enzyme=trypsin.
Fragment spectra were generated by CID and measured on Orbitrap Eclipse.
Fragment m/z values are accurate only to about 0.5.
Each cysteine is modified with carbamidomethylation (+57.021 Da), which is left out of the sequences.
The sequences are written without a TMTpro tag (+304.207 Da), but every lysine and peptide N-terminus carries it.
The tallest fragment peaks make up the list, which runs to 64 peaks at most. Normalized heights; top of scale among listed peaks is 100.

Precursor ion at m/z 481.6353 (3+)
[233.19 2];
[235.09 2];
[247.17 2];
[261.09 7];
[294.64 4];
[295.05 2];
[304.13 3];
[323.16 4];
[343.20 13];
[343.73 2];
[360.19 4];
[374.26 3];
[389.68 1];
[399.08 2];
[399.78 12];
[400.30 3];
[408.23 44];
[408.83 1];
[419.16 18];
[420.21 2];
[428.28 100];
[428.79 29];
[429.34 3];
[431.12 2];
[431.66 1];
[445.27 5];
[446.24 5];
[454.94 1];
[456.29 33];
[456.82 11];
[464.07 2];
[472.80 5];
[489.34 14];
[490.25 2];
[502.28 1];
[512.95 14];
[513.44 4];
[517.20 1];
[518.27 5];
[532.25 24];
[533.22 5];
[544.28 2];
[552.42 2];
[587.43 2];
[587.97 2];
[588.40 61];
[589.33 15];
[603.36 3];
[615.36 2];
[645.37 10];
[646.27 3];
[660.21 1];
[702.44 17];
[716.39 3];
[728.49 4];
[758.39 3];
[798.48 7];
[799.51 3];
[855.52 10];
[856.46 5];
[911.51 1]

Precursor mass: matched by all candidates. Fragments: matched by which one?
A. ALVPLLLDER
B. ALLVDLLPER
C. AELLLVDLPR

Answer: A

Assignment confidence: very high, 99%
Ions assigned: y2 304.13, y5(2+) 323.16, b4(2+) 343.20, b5(2+) 399.78, y3 419.16, y3 iso1 420.21, y7(2+) 428.28, b6(2+) 456.29, b2 489.34, b2 iso1 490.25, b7(2+) 512.95, y4 532.25, y4 iso1 533.22, b3 588.40, b3 iso1 589.33, y5 645.37, y5 iso1 646.27, y6 758.39, b5 798.48, b5 iso1 799.51, y7 855.52, y7 iso1 856.46